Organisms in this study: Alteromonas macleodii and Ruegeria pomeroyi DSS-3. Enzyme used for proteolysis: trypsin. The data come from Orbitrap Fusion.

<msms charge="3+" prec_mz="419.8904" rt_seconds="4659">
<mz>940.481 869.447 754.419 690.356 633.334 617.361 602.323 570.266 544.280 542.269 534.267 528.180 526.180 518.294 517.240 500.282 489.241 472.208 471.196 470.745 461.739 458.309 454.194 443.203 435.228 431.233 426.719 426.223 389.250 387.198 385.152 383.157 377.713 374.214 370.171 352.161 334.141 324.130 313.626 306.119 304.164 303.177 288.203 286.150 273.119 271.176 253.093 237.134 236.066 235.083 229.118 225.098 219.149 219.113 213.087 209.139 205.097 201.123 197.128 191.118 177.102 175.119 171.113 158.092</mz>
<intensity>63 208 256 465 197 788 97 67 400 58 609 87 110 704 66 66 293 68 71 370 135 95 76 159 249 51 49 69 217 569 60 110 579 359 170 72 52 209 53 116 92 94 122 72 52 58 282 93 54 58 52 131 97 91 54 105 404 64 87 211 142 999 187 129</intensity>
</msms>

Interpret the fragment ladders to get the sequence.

Precursor neutral mass is 1256.649 Da (m/z 419.8904, charge state 3+).

y fragments, read from the C-terminus, starting with one water and one proton (19.018):
y1 175.119: +156.101 = R
y2 288.203: +113.084 = L/I
y3 389.250: +101.047 = T
y4 518.294: +129.044 = E
y5 617.361: +99.067 = V
y6 754.419: +137.058 = H
y7 869.447: +115.028 = D
y8 940.481: +71.034 = A
Whole peptide (MH+) minus the last y ion: 317.18 = a gap that this step does not resolve

Result: (317.18 Da)ADHVETLR, incomplete where a mass is shown. I and L are not distinguished.

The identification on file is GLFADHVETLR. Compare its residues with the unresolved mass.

Gap 317.18 -> GLF (317.174)
Calculated mass 1256.651 Da; observed 1256.649 Da.

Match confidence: 99%
Peaks accounted for: 158.092 -> y1-NH3 | 171.113 -> b2 | 175.119 -> y1 | 191.118 -> internal FA-CO | 201.123 -> internal VE-CO | 209.139 -> internal HV-CO | 219.113 -> internal FA | 225.098 -> internal DH-CO | 229.118 -> internal VE | 237.134 -> internal HV | 253.093 -> internal DH | 271.176 -> y2-NH3 | 288.203 -> y2 | 324.130 -> internal ADH | 334.141 -> internal FAD | 352.161 -> internal DHV | 377.713 -> y6^2+ | 389.250 -> y3 | 426.223 -> y7-H2O^2+ | 435.228 -> y7^2+ | 461.739 -> y8-H2O^2+ | 470.745 -> y8^2+ | 471.196 -> internal FADH | 500.282 -> y4-H2O | 518.294 -> y4 | 544.280 -> y9^2+ | 617.361 -> y5 | 754.419 -> y6 | 869.447 -> y7 | 940.481 -> y8
Looks chimeric with: FGVFPDR (2+), giving 205.097 -> b2 | 304.164 -> b3 | 387.198 -> y3 | 534.267 -> y4 | 633.334 -> y5 | 690.356 -> y6